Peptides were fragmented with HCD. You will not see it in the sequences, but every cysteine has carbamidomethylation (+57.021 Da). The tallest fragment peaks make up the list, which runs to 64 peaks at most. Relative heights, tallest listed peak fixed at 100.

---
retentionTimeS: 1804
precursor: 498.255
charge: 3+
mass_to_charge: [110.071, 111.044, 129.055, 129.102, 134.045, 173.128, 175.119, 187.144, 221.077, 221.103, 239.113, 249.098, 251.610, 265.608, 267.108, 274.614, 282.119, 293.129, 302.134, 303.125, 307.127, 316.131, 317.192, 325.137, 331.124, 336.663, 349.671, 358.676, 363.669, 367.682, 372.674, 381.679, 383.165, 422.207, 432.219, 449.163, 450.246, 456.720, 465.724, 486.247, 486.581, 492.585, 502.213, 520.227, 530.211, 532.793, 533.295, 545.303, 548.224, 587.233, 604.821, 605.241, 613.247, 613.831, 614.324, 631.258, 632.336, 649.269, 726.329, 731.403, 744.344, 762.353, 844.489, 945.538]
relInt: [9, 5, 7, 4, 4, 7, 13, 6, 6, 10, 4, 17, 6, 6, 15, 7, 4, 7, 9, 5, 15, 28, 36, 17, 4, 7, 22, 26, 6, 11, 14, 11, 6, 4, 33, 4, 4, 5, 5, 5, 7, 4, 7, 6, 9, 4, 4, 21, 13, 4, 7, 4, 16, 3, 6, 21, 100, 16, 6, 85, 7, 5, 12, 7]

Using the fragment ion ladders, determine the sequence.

A precursor at m/z 498.255 with charge 3+ means a neutral mass of 1491.743 Da.

Start at 19.018 (water plus a proton) and follow the y series from the C-terminus:
y1 175.119: +156.101 = R
y3 317.192: +142.073 = perhaps A + A
y4 432.219: +115.027 = D
y5 545.303: +113.084 = L/I
y6 632.336: +87.033 = S
y7 731.403: +99.067 = V
y8 844.489: +113.086 = L/I
y9 945.538: +101.049 = T
Taking the last y ion from MH+ leaves 547.21 = a gap, left open

With a proton (1.007) as the starting point, the b ladder from the N-terminus reads:
b2 267.108: +266.101 = a gap that fits E + H (order open)
b(n) 548.224: +281.116 = a gap, left open
b(n) 649.269: +101.045 = T
b(n) 762.353: +113.084 = L/I

Combined: [266.101][281.116]TLVSLD[142.073]R. These steps give only the mass of each gap. Leu and Ile weigh the same, so both are written L.

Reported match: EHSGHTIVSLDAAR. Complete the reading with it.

- EH: calculated 266.102, observed 266.101
- SGH: calculated 281.112, observed 281.116
- AA: calculated 142.074, observed 142.073
Whole peptide: calculated 1491.743 Da, measured 1491.743.

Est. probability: 99%
Explained peaks: 175.119: y(1)+, 317.192: y(3)+, 432.219: y(4)+, 545.303: y(5)+, 632.336: y(6)+, 731.403: y(7)+, 844.489: y(8)+, 945.538: y(9)+, 613.831: y(12)++, 267.108: b(2)+, 548.224: b(5)+, 274.614: b(5)++, 649.269: b(6)+, 325.137: b(6)++, 762.353: b(7)+, 381.679: b(7)++, 614.324: y(6)-H2O+, 532.793: y(10)-H2O++, 604.821: y(12)-H2O++, 249.098: b(2)-H2O+, 530.211: b(5)-H2O+, 265.608: b(5)-H2O++, 631.258: b(6)-H2O+, 316.131: b(6)-H2O++, 744.344: b(7)-H2O+, 372.674: b(7)-H2O++, 422.207: b(8)-H2O++, 465.724: b(9)-H2O++, 239.113: a(2)+, 520.227: a(5)+, 282.119: HSG internal, 383.165: SGHT internal, 110.071: imm. H, 533.295: y(10)-H2O++ iso1